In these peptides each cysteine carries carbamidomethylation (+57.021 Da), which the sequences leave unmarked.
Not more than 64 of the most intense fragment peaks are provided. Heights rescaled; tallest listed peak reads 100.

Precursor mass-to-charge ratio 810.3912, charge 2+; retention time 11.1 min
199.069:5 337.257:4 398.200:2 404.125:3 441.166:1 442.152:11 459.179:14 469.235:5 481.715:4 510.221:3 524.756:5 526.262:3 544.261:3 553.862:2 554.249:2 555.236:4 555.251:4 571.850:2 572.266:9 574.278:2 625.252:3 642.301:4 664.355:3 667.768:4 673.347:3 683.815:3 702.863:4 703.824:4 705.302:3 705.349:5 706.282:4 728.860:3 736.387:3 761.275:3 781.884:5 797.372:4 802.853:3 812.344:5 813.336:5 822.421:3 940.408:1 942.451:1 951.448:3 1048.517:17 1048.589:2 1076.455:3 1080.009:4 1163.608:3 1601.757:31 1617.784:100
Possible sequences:
  QNSEIPESASSETLK - 90%
Monoisotopic mass: 1618.7686 Da | Error: -0.5 ppm | Protein match: Golgin IMH1 (IMH1, Q06704) | Protein positions: 122-136 | Protein's organism: Saccharomyces cerevisiae | Neutral mass: 1618.768 Da
Identified fragments:
199.069 5 unassigned
337.257 4 unassigned
398.200 2 unassigned
404.125 3 unassigned
441.166 1 b4-H2O
442.152 11 b4-NH3
459.179 14 b4
469.235 5 unassigned
481.715 4 unassigned
510.221 3 unassigned
524.756 5 y10^2
526.262 3 unassigned
544.261 3 unassigned
553.862 2 unassigned
554.249 2 b5-H2O
555.236 4 b5-NH3
555.251 4 unassigned
571.850 2 unassigned
572.266 9 b5
574.278 2 unassigned
625.252 3 unassigned
642.301 4 unassigned
664.355 3 y6
667.768 4 unassigned
673.347 3 unassigned
683.815 3 unassigned
702.863 4 unassigned
703.824 4 unassigned
705.302 3 unassigned
705.349 5 unassigned
706.282 4 unassigned
728.860 3 unassigned
736.387 3 unassigned
761.275 3 unassigned
781.884 5 unassigned
797.372 4 unassigned
802.853 3 unassigned
812.344 5 unassigned
813.336 5 unassigned
822.421 3 y8
940.408 1 unassigned
942.451 1 unassigned
951.448 3 y9
1048.517 17 y10
1048.589 2 unassigned
1076.455 3 unassigned
1080.009 4 unassigned
1163.608 3 unassigned
1601.757 31 unassigned
1617.784 100 unassigned

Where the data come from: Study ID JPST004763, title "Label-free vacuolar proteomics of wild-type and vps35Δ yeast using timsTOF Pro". The specimen is from Saccharomyces cerevisiae. Peptides were generated by digestion with trypsin. The spectra were recorded on timsTOF Pro.